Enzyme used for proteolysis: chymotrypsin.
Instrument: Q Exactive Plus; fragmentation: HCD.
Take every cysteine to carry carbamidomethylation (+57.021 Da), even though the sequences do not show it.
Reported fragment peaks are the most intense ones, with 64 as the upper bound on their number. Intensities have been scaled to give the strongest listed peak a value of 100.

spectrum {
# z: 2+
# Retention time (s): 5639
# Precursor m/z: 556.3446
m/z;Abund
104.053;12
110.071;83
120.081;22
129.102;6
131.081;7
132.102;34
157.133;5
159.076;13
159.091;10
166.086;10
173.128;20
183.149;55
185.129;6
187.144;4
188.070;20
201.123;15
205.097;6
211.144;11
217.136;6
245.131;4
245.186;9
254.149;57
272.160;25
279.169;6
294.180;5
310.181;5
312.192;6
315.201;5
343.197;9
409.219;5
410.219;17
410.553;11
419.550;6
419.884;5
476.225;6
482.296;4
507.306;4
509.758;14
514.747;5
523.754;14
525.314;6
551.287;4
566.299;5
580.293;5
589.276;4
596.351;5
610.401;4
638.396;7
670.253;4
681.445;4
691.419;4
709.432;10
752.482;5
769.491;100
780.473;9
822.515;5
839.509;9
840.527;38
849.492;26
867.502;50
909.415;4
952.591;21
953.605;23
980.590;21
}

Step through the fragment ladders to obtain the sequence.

Neutral precursor mass: 1110.675 Da, from m/z 556.3446 at charge 2+.

Stepping through the y ions from the C-terminus, beginning from water plus a proton (19.018):
y1 132.102: +113.084 = L/I
y2 245.186: +113.084 = L/I
y 769.491: +524.305 = a gap, left open
y 840.527: +71.036 = A
y 953.605: +113.078 = L/I
The gap from the last y ion to the whole peptide (MH+) is 158.08, which corresponds to tentatively A + S, or G + T, order unknown

b ions in order from the N-terminus, measured from a proton (1.007):
b2 159.076: +158.069 = tentatively A + S, or G + T, order unknown
b3 272.160: +113.084 = L/I
b4 343.197: +71.037 = A
b6 596.351: +253.154 = tentatively P + R, order unknown
b7 709.432: +113.081 = L/I
b8 780.473: +71.041 = A
b9 867.502: +87.029 = S
b10 980.590: +113.088 = L/I
Last b ion to whole peptide (MH+, less water): 113.08 = L/I

From these steps alone: [gap 158.069]LA[gap 253.154]LASLL. L stands for leucine or isoleucine, which have the same mass.

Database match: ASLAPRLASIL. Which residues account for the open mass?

AS weighs 158.069, for the gap of 158.069.
PR weighs 253.154, for the gap of 253.154.
Total: 1110.676 Da calculated, 1110.675 Da from the precursor.

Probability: 99%
Annotation: 132.102: y1 +L | 245.186: y2 +I | 769.491: y7 | 840.527: y8 +A | 953.605: y9 +L | 159.076: b2 +AS | 272.160: b3 +L | 343.197: b4 +A | 596.351: b6 +PR | 709.432: b7 +L | 780.473: b8 +A | 867.502: b9 +S | 980.590: b10 +I | 822.515: y8-H2O | 254.149: b3-H2O | 691.419: b7-H2O | 849.492: b9-H2O | 131.081: a2 | 315.201: a4 | 839.509: a9 | 952.591: a10 | 157.133: internal-LA-CO | 173.128: internal-SL-CO | 185.129: internal-LA | 201.123: internal-SL | 525.314: internal-PRLAS | 638.396: internal-PRLASI